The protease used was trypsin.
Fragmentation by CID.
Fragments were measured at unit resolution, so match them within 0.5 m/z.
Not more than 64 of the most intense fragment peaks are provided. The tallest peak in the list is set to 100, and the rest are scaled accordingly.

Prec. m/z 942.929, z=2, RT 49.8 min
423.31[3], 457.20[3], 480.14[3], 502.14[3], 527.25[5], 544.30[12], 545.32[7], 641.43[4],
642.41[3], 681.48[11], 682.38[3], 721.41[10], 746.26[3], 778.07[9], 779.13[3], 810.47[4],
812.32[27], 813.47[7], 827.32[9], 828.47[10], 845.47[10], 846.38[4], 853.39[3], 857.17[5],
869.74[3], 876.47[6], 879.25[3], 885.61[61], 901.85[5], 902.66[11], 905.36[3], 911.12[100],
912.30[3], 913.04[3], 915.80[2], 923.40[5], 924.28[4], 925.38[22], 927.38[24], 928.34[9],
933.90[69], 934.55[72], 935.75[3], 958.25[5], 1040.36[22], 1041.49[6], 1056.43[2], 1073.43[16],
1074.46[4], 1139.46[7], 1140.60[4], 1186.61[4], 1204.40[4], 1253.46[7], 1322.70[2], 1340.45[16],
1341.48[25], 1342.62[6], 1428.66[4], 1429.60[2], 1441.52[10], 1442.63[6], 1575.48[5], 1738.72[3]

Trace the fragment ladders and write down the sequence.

The precursor has m/z 942.929 and charge 2+, which gives a neutral mass of 1883.843 Da.

y series (read from the C-terminus; start 19.018, water plus a proton):
y(n) 457.20: +438.18 = a gap of unknown composition
y(n) 544.30: +87.10 = S
y(n) 681.48: +137.18 = H
y(n) 812.32: +130.84 = M
y(n) 927.38: +115.06 = D
y(n) 1040.36: +112.98 = L/I
y(n) 1139.46: +99.10 = V
y(n) 1253.46: +114.00 = N
y(n) 1340.45: +86.99 = S
y(n) 1441.52: +101.07 = T
What is left from the last y ion to MH+: 443.33 = a gap of unknown composition

b-ion series, N-terminus onward, starting at 1.007 (a proton):
b(n) 746.26: +745.25 = a gap of unknown composition
b(n) 845.47: +99.21 = V
b(n) 958.25: +112.78 = L/I
b(n) 1073.43: +115.18 = D
b(n) 1204.40: +130.97 = M
b(n) 1341.48: +137.08 = H
b(n) 1428.66: +87.18 = S
b(n) 1575.48: +146.82 = a gap consistent with F, or M(+15.99)
b(n) 1738.72: +163.24 = Y
Subtracting water and the last b ion from MH+: 128.12 = K/Q

Reading, N- to C-terminus: <gap 443.33>TSNVLDMHS<gap 146.82>Y(K/Q) (unresolved stretches are given as masses). L is written for L/I.

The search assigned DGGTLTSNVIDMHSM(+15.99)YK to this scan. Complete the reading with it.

443.33 Da is DGGTL, whose residues add up to 443.202.
146.82 Da is M(+15.99), whose residues add up to 147.035.
Calculated mass 1883.839 Da; observed 1883.843 Da.

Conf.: 99%
Fragment assignments: 457.20 -> y3; 544.30 -> y4; 681.48 -> y5; 812.32 -> y6; 927.38 -> y7; 1040.36 -> y8; 1139.46 -> y9; 1253.46 -> y10; 1340.45 -> y11; 1441.52 -> y12; 721.41 -> y12^2+; 778.07 -> y13^2+; 885.61 -> y16^2+; 746.26 -> b8; 845.47 -> b9; 958.25 -> b10; 1073.43 -> b11; 1204.40 -> b12; 1341.48 -> b13; 1428.66 -> b14; 1575.48 -> b15; 1738.72 -> b16; 827.32 -> b9-H2O; 1056.43 -> b11-NH3; 1186.61 -> b12-H2O; 828.47 -> y14^2+ or b9-NH3; 933.90 -> p-H2O^2+; 682.38 -> y5 M+1; 813.47 -> y6 M+1; 846.38 -> b9 M+1; 928.34 -> y7 M+1; 1041.49 -> y8 M+1; 1074.46 -> b11 M+1; 1140.60 -> y9 M+1; 1342.62 -> b13 M+1; 1429.60 -> b14 M+1; 1442.63 -> y12 M+1